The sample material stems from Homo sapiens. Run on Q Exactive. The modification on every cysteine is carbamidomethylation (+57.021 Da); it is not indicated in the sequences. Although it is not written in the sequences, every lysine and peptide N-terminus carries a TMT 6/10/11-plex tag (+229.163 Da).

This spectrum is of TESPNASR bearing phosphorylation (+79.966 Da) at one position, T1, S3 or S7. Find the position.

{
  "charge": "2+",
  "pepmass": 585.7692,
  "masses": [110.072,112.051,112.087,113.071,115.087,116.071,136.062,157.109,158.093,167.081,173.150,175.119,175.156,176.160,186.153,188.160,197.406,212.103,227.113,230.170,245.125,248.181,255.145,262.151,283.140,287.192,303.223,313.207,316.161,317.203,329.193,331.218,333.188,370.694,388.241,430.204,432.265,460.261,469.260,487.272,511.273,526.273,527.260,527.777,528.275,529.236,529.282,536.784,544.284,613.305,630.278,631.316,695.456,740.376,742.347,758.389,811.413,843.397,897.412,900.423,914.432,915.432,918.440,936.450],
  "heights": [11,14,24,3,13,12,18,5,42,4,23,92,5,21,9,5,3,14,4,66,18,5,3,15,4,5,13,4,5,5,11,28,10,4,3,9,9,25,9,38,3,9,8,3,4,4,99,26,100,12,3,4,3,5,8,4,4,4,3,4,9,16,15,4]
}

Looking at b1 at 331.218 and b2 at 460.261, the match is with S3, not with T1. Localization to S3 is in line with y2 at 262.151, y3 at 333.188 and y5 at 544.284; localization to S7 is not. The modification is placed on S3, which gives TES[Phospho]PNASR.

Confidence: confident, 99%
Assignments:
* 175.119 = y1
* 262.151 = y2
* 333.188 = y3
* 544.284 = y5
* 331.218 = b1
* 460.261 = b2
* 157.109 = y1-18
* 158.093 = y1-17
* 245.125 = y2-17
* 316.161 = y3-17
* 430.204 = y4-17
* 526.273 = y5-18
* 527.260 = y5-17
* 613.305 = y6-98
* 742.347 = y7-98
* 529.282 = b3-98
* 740.376 = b5-98
* 811.413 = b6-98
* 303.223 = a1
* 432.265 = a2
* 536.784 = p-98^2
* 212.103 = internal-PN
* 283.140 = internal-PNA
* 112.087 = immonium R-17
* 230.170 = cleaved tag